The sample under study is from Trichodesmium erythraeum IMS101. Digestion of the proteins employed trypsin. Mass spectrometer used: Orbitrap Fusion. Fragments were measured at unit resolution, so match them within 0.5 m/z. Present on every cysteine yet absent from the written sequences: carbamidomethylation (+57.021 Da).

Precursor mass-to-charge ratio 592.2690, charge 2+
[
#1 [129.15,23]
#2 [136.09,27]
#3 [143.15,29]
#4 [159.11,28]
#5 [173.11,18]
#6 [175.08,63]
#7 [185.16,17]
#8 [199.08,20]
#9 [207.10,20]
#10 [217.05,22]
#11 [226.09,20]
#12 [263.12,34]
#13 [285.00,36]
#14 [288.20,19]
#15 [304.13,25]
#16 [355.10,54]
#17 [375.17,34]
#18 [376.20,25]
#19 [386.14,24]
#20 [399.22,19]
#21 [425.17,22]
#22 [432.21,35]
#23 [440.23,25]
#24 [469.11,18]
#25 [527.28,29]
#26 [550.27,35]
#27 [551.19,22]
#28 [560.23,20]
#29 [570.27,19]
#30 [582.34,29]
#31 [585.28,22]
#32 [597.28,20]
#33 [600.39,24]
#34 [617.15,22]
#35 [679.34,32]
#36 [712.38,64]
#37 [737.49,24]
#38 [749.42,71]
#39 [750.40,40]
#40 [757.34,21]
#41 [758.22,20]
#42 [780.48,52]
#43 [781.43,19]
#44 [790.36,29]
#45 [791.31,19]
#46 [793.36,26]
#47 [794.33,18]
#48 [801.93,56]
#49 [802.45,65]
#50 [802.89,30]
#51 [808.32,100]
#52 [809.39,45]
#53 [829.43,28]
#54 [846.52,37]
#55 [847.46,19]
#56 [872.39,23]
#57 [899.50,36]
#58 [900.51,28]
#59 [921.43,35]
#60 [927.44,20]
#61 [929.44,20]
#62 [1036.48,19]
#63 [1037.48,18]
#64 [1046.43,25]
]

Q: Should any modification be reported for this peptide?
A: Yes, this peptide carries oxidation on M1.

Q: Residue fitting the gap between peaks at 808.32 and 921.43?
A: That is a gap of 113.11, so it matches leucine or isoleucine (L/I) (residue mass 113.08).

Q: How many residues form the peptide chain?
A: Number of residues: 9.

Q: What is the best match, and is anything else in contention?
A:
#1 M[Oxidation]DIEEFVER | 0.99

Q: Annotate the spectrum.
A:
y_1: 175.08
b_2: 263.12
y_2: 304.13
y_3-17: 386.14
y_4: 550.27
y_5: 679.34
y_6-18: 790.36
y_6: 808.32
y_6 iso1: 809.39
y_7: 921.43
y_8: 1036.48

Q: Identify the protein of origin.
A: Chromophore lyase CpcS/CpeS 3 (cpcS3, Q10XB0), residues 1 to 9.

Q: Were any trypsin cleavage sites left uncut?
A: Missed cleavages: none.

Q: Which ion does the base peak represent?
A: m/z 808.32 is y_6: the last 6 residues (EEFVER), charge 1+.

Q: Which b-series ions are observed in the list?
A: b2.